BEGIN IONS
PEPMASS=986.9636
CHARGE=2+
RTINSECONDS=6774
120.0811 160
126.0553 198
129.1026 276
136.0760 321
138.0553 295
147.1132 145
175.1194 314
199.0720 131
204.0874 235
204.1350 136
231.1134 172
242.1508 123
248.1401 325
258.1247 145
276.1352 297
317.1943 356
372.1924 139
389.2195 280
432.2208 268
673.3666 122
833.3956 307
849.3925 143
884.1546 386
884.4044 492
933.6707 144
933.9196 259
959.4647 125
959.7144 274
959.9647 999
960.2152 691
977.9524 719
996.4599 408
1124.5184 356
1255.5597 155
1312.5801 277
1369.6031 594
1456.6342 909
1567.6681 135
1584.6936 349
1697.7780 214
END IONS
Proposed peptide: QFLQSGGMQYC[Carbamidomethyl]QIDAAR (firm, 99%)
Molecular formula: C83H129N25O27S2
Mass error: +9.9 ppm
Intensity explained: 60%
Bond coverage: 13 of 16
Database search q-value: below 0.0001
Protein's organism: Bombyx mori
Measured neutral mass: 1971.913 Da
Stretches of unproven order: Q1-F2, Q12-I13
What each peak is:
120.0811 → imm. F
136.0760 → imm. Y
175.1194 → y1
242.1508 → int LQ
248.1401 → a2
258.1247 → b2-H2O
276.1352 → b2
317.1943 → y3
372.1924 → b3-NH3
389.2195 → b3
432.2208 → y4
673.3666 → y6
833.3956 → y7
849.3925 → b8
977.9524 → prec-H2O++
996.4599 → y8
1124.5184 → y9
1255.5597 → y10
1312.5801 → y11
1369.6031 → y12
1456.6342 → y13
1567.6681 → y14-NH3
1584.6936 → y14
1697.7780 → y15

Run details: Organism: Bombyx mori. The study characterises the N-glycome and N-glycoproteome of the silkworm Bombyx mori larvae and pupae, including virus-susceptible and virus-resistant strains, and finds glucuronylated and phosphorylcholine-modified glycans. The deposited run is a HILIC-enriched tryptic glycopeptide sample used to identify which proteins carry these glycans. Sample details: extract: HILIC glycopeptide enrichment, trypsin in-solution digest. Proteins were proteolysed with trypsin. MS instrument: Q Exactive HF | fragmentation: HCD.